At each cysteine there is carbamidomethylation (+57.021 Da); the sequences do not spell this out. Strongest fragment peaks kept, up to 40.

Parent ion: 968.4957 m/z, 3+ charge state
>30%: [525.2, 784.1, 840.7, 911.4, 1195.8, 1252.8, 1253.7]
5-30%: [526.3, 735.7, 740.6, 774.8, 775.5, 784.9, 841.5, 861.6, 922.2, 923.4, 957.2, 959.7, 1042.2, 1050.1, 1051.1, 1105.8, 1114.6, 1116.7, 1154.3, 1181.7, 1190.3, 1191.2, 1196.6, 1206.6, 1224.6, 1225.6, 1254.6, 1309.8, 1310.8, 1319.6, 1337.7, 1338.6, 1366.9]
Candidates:
  ATLLDYQQQYIPHGYMELTIPPSPK (90%)
Elemental formula: C134H203N31O39S; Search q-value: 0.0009; Neutral mass: 2902.465 Da
Identified fragments:
525.2	y5
526.3	y5 iso1
735.7	y13 2+
784.1	y14 2+
840.7	y15 2+
911.4	y23 3+
922.2	y16 2+
1050.1	y18 2+
1190.3	b20 2+
1195.8	y20 2+
1206.6	b10-H2O
1224.6	b10
1225.6	b10 iso1
1252.8	y21 2+
1309.8	y22 2+
1319.6	b11-H2O
1337.7	b11
1338.6	b11 iso1

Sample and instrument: Organism(s): Magallana gigas. Recorded for this sample: material: gill mitochondria; extract: phosphoprotein-enriched mitochondrial proteins. Protease: trypsin. Fragments were measured at unit resolution, so match them within 0.5 m/z.